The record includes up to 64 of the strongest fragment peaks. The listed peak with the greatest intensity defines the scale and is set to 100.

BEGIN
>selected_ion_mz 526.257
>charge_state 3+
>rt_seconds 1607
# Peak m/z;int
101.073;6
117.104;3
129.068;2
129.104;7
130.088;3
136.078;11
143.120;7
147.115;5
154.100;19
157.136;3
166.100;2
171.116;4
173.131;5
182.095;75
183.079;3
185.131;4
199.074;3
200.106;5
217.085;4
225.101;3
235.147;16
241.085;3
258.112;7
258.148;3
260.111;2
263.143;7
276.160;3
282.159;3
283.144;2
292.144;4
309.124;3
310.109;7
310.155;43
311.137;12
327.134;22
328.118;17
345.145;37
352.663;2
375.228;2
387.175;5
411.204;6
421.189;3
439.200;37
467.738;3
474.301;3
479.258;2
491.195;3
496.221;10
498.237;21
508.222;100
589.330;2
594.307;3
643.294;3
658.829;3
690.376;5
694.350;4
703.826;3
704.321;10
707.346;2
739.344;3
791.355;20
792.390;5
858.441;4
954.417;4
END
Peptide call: VASHM[+15.9949]TPM[+15.9949]TDVVEK
Confidence: high, 90%
Modifications: oxidation on M5 and oxidation on M8
Share of listed intensity explained: 9%
Bonds covered: 10 of 13
Taxon: Brochothrix thermosphacta
Order not fixed by the main ion series: H4-T6, P7-M8
Assignments:
y1 147.115
y2 276.160
y3 375.228
y4 474.301
y5 589.330
y6 690.376
y8(2+) 467.738
y12(2+) 703.826
y13(2+) 739.344
b2 171.116
b3 258.148
b6 643.294
y1-H2O 129.104
y1-NH3 130.088
y13-CH4SO(2+) 707.346
a2 143.120

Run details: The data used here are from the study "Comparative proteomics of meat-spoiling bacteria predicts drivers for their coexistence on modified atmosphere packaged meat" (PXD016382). Recorded for this sample: material: bacterial cells; medium: meat simulation medium; time: exponential growth phase. Protein digestion was performed with trypsin. The spectra come from Q Exactive HF-X, and fragmentation was by HCD.